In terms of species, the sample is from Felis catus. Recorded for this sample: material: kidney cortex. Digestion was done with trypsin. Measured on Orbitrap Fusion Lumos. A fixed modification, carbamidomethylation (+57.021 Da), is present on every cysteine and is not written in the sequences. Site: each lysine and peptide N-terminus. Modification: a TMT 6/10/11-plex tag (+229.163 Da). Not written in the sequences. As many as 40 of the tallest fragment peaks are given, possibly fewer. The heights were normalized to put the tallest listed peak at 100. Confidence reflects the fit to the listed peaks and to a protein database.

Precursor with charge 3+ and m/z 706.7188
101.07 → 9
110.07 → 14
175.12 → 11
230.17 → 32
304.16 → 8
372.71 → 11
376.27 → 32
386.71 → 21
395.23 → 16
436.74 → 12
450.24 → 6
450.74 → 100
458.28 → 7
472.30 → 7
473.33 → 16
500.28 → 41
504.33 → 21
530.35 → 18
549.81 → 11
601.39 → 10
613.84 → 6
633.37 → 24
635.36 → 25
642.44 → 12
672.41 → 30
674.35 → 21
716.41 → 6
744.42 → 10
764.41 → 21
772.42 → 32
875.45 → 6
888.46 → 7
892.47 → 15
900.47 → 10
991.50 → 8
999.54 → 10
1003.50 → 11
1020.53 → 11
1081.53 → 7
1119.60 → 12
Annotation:
- 376.27: y1 +K
- 504.33: y2 +Q
- 633.37: y3 +E
- 764.41: y4 +M
- 892.47: y5 +Q
- 1020.53: y6 +Q
- 1119.60: y7 +V
- 472.30: b2 +LE
- 635.36: b3 +Y
- 772.42: b4 +H
- 386.71: b4++
- 900.47: b5 +Q
- 450.74: b5++
- 999.54: b6 +V
- 500.28: b6++
- 549.81: b7++ +V
- 613.84: b8++ +Q
- 875.45: y5-NH3
- 1003.50: y6-NH3
- 744.42: a4
- 101.07: Imm-Q
- 110.07: Imm-H
- 230.17: cleaved tag
Interpretation: LEYHQVVQQMEQK
Reliability: 0.99
Alternative assignments: none close
Formula: C88[13C]8H154N22[15N]2O27S
Calculated monoisotopic mass: 2117.1345 Da
Precursor error: +0.0 ppm
Intensity explained: 70%
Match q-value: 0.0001
Source protein: EF-hand domain-containing protein (NUCB2, A0ABI7XS89)
Residues: 387-399